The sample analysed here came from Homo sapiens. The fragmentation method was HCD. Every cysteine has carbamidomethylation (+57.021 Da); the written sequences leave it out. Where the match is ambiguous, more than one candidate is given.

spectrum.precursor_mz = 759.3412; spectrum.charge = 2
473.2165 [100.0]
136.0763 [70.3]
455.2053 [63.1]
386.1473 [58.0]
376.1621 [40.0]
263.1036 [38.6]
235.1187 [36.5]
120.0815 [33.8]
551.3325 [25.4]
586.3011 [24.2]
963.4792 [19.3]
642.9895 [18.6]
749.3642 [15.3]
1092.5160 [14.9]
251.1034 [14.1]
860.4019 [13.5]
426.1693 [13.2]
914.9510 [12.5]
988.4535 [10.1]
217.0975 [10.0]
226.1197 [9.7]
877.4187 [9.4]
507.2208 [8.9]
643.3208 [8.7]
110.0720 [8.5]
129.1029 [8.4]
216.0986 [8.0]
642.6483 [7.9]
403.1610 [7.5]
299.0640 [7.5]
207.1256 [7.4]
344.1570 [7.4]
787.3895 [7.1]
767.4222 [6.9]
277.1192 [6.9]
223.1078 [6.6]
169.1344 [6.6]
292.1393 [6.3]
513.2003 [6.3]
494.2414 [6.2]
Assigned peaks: imm. H at 110.0720 | imm. F at 120.0815 | imm. Y at 136.0763 | PH-CO internal at 207.1256 | SQ internal at 216.0986 | YS-CO internal at 223.1078 | PH internal at 235.1187 | YS internal at 251.1034 | b2 at 263.1036 | PHG internal at 292.1393 | SQQ internal at 344.1570 | y3 at 376.1621 | b3 at 426.1693 | y4-H2O at 455.2053 | y4 at 473.2165 | YSQQ internal at 507.2208 | b4 at 513.2003 | y5 at 586.3011 | y6 at 749.3642 | y7-NH3 at 860.4019 | y7 at 877.4187 | y8-NH3 at 988.4535 | y9 at 1092.5160
Best candidate: FDYSQQYIPHGY
Match confidence: secure
Molecular formula: C72H92N16O21; Theoretical neutral mass: 1516.6623 Da; Error: +3.7 ppm; Matched intensity: 71%; From protein: Kynurenine 3-monooxygenase (KMO, O15229)